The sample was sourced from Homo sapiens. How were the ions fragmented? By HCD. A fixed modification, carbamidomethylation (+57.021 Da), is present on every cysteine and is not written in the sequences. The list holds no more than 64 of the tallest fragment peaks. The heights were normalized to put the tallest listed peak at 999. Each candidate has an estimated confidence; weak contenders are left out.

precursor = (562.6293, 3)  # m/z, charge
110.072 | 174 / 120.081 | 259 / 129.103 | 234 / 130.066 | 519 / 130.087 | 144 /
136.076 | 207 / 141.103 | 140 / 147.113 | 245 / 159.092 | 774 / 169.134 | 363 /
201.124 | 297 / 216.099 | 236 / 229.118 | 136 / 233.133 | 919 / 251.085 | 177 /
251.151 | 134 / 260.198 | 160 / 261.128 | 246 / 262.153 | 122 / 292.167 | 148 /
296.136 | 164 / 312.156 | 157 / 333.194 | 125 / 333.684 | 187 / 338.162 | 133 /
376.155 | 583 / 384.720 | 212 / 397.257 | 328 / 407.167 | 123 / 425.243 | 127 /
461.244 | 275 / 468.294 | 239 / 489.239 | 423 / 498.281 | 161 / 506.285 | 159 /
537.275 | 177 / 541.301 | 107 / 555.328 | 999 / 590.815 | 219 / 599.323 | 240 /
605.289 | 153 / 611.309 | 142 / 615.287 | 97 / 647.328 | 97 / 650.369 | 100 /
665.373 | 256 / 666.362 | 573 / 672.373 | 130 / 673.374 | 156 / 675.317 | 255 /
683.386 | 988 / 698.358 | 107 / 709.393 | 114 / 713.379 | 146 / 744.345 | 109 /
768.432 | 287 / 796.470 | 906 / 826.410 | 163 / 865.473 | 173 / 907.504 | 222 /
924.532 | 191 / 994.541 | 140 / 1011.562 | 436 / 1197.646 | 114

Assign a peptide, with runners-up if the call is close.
{"M[+15.9949]IDIWSQLQSAHLK": "99%"}

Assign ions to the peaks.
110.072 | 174 [H immonium] / 120.081 | 259 [n/a] / 129.103 | 234 [y1-H2O] / 130.066 | 519 [n/a] / 130.087 | 144 [y1-NH3] /
136.076 | 207 [n/a] / 141.103 | 140 [n/a] / 147.113 | 245 [y1] / 159.092 | 774 [W immonium] / 169.134 | 363 [n/a] /
201.124 | 297 [int ID-CO] / 216.099 | 236 [int SQ] / 229.118 | 136 [int ID] / 233.133 | 919 [a2] / 251.085 | 177 [n/a] /
251.151 | 134 [int HL] / 260.198 | 160 [y2] / 261.128 | 246 [b2] / 262.153 | 122 [n/a] / 292.167 | 148 [n/a] /
296.136 | 164 [int SAH] / 312.156 | 157 [b3-CH4SO] / 333.194 | 125 [y6-H2O(2+)] / 333.684 | 187 [y6-NH3(2+)] / 338.162 | 133 [n/a] /
376.155 | 583 [b3] / 384.720 | 212 [n/a] / 397.257 | 328 [y3] / 407.167 | 123 [n/a] / 425.243 | 127 [b4-CH4SO] /
461.244 | 275 [a4] / 468.294 | 239 [y4] / 489.239 | 423 [b4] / 498.281 | 161 [n/a] / 506.285 | 159 [y9(2+)] /
537.275 | 177 [n/a] / 541.301 | 107 [parent-CH4SO(3+)] / 555.328 | 999 [y5] / 590.815 | 219 [y10-NH3(2+)] / 599.323 | 240 [y10(2+)] /
605.289 | 153 [n/a] / 611.309 | 142 [n/a] / 615.287 | 97 [n/a] / 647.328 | 97 [a5] / 650.369 | 100 [n/a] /
665.373 | 256 [y6-H2O] / 666.362 | 573 [y6-NH3] / 672.373 | 130 [n/a] / 673.374 | 156 [n/a] / 675.317 | 255 [b5] /
683.386 | 988 [y6] / 698.358 | 107 [b6-CH4SO] / 709.393 | 114 [n/a] / 713.379 | 146 [y12(2+)] / 744.345 | 109 [b6-H2O] /
768.432 | 287 [n/a] / 796.470 | 906 [y7] / 826.410 | 163 [b7-CH4SO] / 865.473 | 173 [n/a] / 907.504 | 222 [y8-NH3] /
924.532 | 191 [y8] / 994.541 | 140 [y9-NH3] / 1011.562 | 436 [y9] / 1197.646 | 114 [y10]

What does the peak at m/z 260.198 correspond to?
m/z 260.198 corresponds to y2, i.e. the last 2 residues (LK), charge 1+.

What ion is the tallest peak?
m/z 555.328 is labelled y5, which refers to the last 5 residues (SAHLK), charge 1+.

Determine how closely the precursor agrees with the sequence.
+3.2 ppm, based on a calculated m/z of 562.6275.